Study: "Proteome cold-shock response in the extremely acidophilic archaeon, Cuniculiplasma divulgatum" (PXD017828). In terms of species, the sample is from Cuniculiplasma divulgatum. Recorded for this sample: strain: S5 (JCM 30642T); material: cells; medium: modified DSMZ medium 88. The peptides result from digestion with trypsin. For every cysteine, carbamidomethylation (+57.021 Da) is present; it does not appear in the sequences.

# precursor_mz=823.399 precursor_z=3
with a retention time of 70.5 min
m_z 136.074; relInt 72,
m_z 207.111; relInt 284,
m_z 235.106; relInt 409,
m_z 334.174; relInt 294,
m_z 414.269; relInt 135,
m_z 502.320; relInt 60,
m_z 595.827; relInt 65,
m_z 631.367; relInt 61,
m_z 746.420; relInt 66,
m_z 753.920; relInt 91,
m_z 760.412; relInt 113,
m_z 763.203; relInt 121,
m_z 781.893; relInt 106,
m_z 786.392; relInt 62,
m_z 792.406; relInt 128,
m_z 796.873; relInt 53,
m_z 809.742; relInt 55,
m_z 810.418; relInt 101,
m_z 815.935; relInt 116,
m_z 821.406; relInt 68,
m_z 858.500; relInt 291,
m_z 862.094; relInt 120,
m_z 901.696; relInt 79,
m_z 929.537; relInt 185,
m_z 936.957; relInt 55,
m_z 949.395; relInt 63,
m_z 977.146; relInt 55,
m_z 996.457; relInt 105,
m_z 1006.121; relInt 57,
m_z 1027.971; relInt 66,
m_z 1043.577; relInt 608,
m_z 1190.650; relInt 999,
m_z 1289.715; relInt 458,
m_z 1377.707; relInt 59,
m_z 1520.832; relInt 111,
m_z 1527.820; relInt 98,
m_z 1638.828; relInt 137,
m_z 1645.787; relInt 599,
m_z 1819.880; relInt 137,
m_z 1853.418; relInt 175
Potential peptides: {"DAQDDGFTVPIAYEYNAAIPAVK": "low, 60%"}
Ions assigned: {"y4": 414.269, "y14++": 760.412, "b9": 949.395, "Imm-Y": 136.074}